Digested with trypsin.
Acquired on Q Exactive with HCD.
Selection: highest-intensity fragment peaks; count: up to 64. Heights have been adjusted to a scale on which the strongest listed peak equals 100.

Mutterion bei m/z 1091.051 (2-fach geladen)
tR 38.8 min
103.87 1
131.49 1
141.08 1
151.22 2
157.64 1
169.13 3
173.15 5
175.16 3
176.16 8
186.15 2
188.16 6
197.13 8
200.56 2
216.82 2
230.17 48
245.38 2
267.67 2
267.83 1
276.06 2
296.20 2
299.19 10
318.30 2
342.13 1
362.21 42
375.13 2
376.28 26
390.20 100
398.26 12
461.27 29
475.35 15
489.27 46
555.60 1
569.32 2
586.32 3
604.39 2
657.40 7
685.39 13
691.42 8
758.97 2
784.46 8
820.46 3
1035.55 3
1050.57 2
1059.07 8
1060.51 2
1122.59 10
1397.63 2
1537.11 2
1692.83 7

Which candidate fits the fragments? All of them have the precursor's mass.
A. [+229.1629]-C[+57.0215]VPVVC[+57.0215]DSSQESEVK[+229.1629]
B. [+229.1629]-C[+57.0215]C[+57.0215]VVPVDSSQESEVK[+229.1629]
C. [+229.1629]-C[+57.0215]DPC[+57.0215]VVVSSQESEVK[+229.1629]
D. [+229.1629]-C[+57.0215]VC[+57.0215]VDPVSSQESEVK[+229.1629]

Final answer: A, [+229.1629]-C[+57.0215]VPVVC[+57.0215]DSSQESEVK[+229.1629]. Matching the b and y ions to the spectrum gives 14 for A, 8 for B, 8 for C and 10 for D.

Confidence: near certain, 99%
Assignments: 169.13 [internal VP-CO], 197.13 [internal VP], 230.17 [whole tag], 276.06 [internal C[+57.0215]D], 296.20 [internal VPV], 362.21 [a1], 375.13 [internal VC[+57.0215]D], 376.28 [y1], 390.20 [b1], 461.27 [a2], 475.35 [y2], 489.27 [b2], 586.32 [b3], 604.39 [y3], 657.40 [a4], 685.39 [b4], 691.42 [y4], 784.46 [b5], 820.46 [y5], 1035.55 [y7], 1122.59 [y8], 1397.63 [y10], 1692.83 [y13]